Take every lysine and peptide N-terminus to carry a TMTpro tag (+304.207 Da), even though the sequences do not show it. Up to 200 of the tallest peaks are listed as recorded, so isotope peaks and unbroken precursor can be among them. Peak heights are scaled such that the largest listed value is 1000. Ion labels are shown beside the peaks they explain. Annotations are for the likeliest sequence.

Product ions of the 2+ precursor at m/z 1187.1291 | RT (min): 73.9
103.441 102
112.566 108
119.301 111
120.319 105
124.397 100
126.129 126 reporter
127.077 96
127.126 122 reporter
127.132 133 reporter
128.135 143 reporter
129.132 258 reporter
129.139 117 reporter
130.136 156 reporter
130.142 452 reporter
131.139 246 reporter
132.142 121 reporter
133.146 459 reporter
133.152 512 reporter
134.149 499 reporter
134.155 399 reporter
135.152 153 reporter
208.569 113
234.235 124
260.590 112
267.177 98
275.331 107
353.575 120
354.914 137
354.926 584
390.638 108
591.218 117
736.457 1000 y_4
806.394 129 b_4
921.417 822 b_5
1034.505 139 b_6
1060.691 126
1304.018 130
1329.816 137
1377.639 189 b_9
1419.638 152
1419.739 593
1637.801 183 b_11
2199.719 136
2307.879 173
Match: NEEEDIVEDLFPTSK, probability 90%
Elemental formula: C92[13C]14H167N19[15N]4O37
Calculated monoisotopic mass: 2372.2244 Da
Bond coverage: 5 of 14
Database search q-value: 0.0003
Organism: Mus musculus
Neutral mass: 2372.244 Da

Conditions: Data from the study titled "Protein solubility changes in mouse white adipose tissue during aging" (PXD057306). Sample species: Mus musculus. Sample conditions: run type: fraction series; material: white adipose tissue; fraction: basic pH reverse phase fraction 19. The digesting enzyme was trypsin. Measured on Q Exactive HF (HCD).